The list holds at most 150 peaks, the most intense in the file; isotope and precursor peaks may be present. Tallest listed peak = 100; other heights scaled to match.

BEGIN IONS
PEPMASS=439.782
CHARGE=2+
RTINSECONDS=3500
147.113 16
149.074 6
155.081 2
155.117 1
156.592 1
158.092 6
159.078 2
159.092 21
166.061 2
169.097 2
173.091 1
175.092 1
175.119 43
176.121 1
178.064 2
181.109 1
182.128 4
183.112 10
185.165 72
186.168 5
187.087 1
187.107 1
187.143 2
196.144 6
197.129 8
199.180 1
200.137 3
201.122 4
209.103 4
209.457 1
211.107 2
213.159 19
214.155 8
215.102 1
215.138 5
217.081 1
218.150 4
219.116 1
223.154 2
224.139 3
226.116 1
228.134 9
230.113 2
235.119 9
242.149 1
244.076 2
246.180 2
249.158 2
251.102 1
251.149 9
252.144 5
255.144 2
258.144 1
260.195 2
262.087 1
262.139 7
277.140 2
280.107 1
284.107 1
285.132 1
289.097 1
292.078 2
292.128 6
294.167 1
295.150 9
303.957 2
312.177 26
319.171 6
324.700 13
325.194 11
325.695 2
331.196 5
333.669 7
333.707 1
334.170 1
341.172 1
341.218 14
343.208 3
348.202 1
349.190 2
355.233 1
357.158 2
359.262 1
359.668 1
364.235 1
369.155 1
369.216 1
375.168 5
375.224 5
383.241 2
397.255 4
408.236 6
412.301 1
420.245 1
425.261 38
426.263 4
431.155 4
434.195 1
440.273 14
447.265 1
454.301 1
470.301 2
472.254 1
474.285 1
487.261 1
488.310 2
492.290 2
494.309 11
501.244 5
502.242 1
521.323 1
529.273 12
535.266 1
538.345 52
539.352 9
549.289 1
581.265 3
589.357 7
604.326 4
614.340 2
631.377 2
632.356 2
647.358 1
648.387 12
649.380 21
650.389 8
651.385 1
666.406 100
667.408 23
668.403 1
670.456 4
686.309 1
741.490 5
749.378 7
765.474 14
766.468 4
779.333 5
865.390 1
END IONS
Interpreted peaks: 175.119 -> y1+ +R | 312.177 -> y2+ +H | 425.261 -> y3+ +L | 538.345 -> y4+ +I | 666.406 -> y5+ +Q | 333.707 -> y5++ | 765.474 -> y6+ +V | 383.241 -> y6++ | 213.159 -> b2+ +LV | 341.218 -> b3+ +Q | 454.301 -> b4+ +I | 158.092 -> y1-NH3+ | 294.167 -> y2-H2O+ | 295.150 -> y2-NH3+ | 408.236 -> y3-NH3+ | 521.323 -> y4-NH3+ | 649.380 -> y5-NH3+ | 325.194 -> y5-NH3++ | 185.165 -> a2+ | 200.137 -> VQ-CO internal | 214.155 -> QI-CO internal | 223.154 -> LH-CO internal | 228.134 -> VQ internal | 242.149 -> QI internal | 251.149 -> LH internal | 355.233 -> QIL internal | 364.235 -> ILH internal | 492.290 -> QILH internal | 176.121 -> y1+ iso1 | 186.168 -> a2+ iso1 | 325.695 -> y5-NH3++ iso1 | 426.263 -> y3+ iso1 | 539.352 -> y4+ iso1 | 650.389 -> y5-NH3+ iso1 | 667.408 -> y5+ iso1
Shortlist:
#1 LVQILHR | confident
Chemical formula: C40H71N13O9 | Theoretical neutral mass: 877.5498 Da | Cleavages seen: 6 of 6 | Protein: Rap1 GTPase-GDP dissociation stimulator 1 (RAP1GDS1, P52306) | Location: 534-540 | Organism: Homo sapiens | Neutral mass: 877.549 Da | Order taken from the database: none

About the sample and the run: The sample under study is from Homo sapiens. Experimental condition: material: primary meningeal cells; extract: tryptic digest, total proteome. Enzymatic digestion was performed using trypsin. The spectra were recorded on Q Exactive HF.